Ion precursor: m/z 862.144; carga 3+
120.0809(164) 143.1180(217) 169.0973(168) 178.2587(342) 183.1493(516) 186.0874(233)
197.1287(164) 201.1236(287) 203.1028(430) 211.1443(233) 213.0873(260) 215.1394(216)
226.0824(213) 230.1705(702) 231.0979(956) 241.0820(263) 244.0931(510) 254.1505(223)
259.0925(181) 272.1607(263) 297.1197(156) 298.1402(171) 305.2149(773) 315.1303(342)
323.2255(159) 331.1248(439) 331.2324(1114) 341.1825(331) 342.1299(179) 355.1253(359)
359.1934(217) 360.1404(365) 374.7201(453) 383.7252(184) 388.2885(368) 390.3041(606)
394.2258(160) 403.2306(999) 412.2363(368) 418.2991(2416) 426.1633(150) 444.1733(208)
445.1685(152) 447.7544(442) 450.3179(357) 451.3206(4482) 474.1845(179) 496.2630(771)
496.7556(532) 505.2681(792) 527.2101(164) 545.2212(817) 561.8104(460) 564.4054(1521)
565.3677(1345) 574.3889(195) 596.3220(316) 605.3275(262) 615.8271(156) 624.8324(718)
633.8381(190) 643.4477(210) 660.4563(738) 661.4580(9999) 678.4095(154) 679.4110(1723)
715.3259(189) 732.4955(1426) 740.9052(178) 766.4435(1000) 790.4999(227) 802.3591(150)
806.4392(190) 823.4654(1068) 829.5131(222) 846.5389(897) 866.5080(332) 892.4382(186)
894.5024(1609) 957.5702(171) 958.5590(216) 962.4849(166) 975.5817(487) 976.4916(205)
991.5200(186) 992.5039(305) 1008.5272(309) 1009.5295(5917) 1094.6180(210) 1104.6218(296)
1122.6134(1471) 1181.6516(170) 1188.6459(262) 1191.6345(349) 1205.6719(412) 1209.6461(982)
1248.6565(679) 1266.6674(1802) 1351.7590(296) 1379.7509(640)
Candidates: {"[TMTpro]-IFNSGADLSGITEENAPLK[TMTpro]": 0.99}
Modifications: a TMTpro tag on the N-terminus and a TMTpro tag on K19 | Elemental formula: C102[13C]14H188N24[15N]4O37 | Calculated mass: 2583.4041 Da | Explained intensity: 79% | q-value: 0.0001 | Protein match: Alpha-1-antitrypsin 1-5 (Serpina1e, Q00898) | Location: 329-347 | Species: Mus musculus | Residues the ladder does not order: none
Annotation: 451.3206 [y1], 564.4054 [y2], 661.4580 [y3], 331.2324 [y3(2+)], 732.4955 [y4], 846.5389 [y5], 975.5817 [y6], 1104.6218 [y7], 1205.6719 [y8], 418.2991 [b1], 565.3677 [b2], 679.4110 [b3], 766.4435 [b4], 823.4654 [b5], 894.5024 [b6], 1009.5295 [b7], 1122.6134 [b8], 1209.6461 [b9], 1266.6674 [b10], 1379.7509 [b11], 643.4477 [y3-H2O], 829.5131 [y5-NH3], 957.5702 [y6-H2O], 958.5590 [y6-NH3], 1188.6459 [y8-NH3], 806.4392 [b5-NH3], 991.5200 [b7-H2O], 992.5039 [b7-NH3], 1191.6345 [b9-H2O], 1248.6565 [b10-H2O], 390.3041 [a1], 866.5080 [a6], 1094.6180 [a8], 1181.6516 [a9], 1351.7590 [a11], 169.0973 [internal-AP], 183.1493 [internal-PL-CO], 186.0874 [internal-NA], 197.1287 [internal-IT-H2O], 201.1236 [internal-LS], 203.1028 [internal-TE-CO], 211.1443 [internal-PL], 213.0873 [internal-TE-H2O], 215.1394 [internal-IT], 226.0824 [internal-EN-H2O], 231.0979 [internal-TE], 241.0820 [internal-EE-H2O], 244.0931 [internal-EN], 254.1505 [internal-GIT-H2O], 259.0925 [internal-EE], 272.1607 [internal-GIT], 297.1197 [internal-ENA-H2O], 315.1303 [internal-ENA], 331.1248 [internal-SGAD], 342.1299 [internal-TEE-H2O], 359.1934 [internal-SGIT], 360.1404 [internal-TEE], 444.1733 [internal-EENA], 474.1845 [internal-TEEN], 120.0809 [Imm-F], 305.2149 [intact tag]

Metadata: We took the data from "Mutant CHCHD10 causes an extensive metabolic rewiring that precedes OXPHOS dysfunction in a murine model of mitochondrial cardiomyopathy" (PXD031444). The sample was obtained from Mus musculus. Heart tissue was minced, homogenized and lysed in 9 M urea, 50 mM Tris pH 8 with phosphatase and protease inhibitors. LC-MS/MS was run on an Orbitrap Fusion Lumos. Protease used: trypsin. Mass spectrometer: Orbitrap Fusion Lumos. Fragmentation method: HCD.